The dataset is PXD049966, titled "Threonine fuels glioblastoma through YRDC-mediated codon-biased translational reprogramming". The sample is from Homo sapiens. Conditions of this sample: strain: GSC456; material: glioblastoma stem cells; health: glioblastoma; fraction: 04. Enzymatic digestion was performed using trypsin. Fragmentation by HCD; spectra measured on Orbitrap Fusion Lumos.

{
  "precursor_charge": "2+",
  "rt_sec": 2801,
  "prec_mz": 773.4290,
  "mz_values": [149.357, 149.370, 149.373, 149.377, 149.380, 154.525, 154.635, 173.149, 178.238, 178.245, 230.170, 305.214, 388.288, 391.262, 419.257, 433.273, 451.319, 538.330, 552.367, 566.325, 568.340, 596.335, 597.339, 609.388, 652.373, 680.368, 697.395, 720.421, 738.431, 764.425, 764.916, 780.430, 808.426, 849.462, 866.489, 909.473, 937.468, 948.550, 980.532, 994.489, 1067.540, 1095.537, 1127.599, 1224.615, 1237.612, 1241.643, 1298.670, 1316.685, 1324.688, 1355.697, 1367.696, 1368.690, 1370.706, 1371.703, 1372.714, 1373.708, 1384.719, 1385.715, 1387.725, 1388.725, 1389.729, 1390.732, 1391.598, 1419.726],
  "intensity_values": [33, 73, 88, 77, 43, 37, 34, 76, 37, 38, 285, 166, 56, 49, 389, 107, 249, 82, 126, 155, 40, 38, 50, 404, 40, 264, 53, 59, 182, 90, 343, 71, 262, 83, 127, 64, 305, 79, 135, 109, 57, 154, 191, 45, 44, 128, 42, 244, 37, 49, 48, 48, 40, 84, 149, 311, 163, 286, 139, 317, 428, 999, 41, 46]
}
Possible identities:
#1 (+304.21)-NFNQEGTK(+304.21) - 99%
PTMs: a TMTpro tag on the N-terminus and a TMTpro tag on K8
Molecular formula: C55[13C]14H110N14[15N]4O21
Monoisotopic mass: 1544.8444 Da
Precursor mass error: -0.6 ppm
Backbone bonds with an ion: 7 of 7
Protein: Kinesin-like protein KIF11 (KIF11, P52732)
Residues: 785-792
Organism: Homo sapiens
Precursor neutral mass: 1544.843 Da
Order taken from the database: none
Fragment annotation: {"intact tag": 305.214, "a1": 391.262, "b1": 419.257, "y1": 451.319, "a2": 538.330, "y2": 552.367, "b2": 566.325, "y3": 609.388, "a3": 652.373, "b3": 680.368, "y4-H2O": 720.421, "y4": 738.431, "p-H2O²⁺": 764.425, "p-NH3²⁺": 764.916, "a4": 780.430, "b4": 808.426, "y5-NH3": 849.462, "y5": 866.489, "a5": 909.473, "b5": 937.468, "y6": 980.532, "b6": 994.489, "a7": 1067.540, "b7": 1095.537, "y7": 1127.599}